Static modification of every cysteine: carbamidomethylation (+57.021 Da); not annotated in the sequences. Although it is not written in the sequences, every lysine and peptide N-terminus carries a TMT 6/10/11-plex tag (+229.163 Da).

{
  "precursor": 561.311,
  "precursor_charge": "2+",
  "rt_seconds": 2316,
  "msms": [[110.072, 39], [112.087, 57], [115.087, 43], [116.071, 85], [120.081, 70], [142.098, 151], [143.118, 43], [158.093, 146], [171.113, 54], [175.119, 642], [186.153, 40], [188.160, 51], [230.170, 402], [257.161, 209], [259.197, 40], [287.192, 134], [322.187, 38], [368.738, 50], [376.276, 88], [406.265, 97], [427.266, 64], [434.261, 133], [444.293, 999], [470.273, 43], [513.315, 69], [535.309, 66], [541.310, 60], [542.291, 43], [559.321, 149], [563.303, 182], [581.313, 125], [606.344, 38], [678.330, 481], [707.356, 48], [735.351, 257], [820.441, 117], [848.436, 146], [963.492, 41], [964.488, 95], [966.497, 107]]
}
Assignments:
- 175.119: y1 +R
- 444.293: y4 +GIV
- 559.321: y5 +D
- 287.192: b1 +G
- 434.261: b2 +F
- 563.303: b3 +E
- 678.330: b4 +D
- 735.351: b5 +G
- 848.436: b6 +I
- 158.093: y1-17
- 257.161: y2-17
- 427.266: y4-17
- 541.310: y5-18
- 542.291: y5-17
- 259.197: a1
- 406.265: a2
- 535.309: a3
- 707.356: a5
- 820.441: a6
- 143.118: int GI-28
- 171.113: int GI
- 112.087: immonium R-17
- 120.081: immonium F
- 230.170: cleaved tag
Proposed peptide: GFEDGIVR - firm, 99%
Formula: C47[13C]4H81N12[15N]O15
Taxon: Mus musculus

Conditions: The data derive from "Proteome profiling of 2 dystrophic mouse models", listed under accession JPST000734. In terms of species, the sample is from Mus musculus. Sample details: strain: C57BL/6 background; material: tibialis anterior muscle; health: mixed: healthy and Duchenne muscular dystrophy models; time: 16 weeks of age; multiplexed genotypes: wild type, mdx, mdx52 (3 mice each); fraction: IEF fraction 25. enzyme=trypsin. The spectra come from Q Exactive, and fragmentation was by HCD.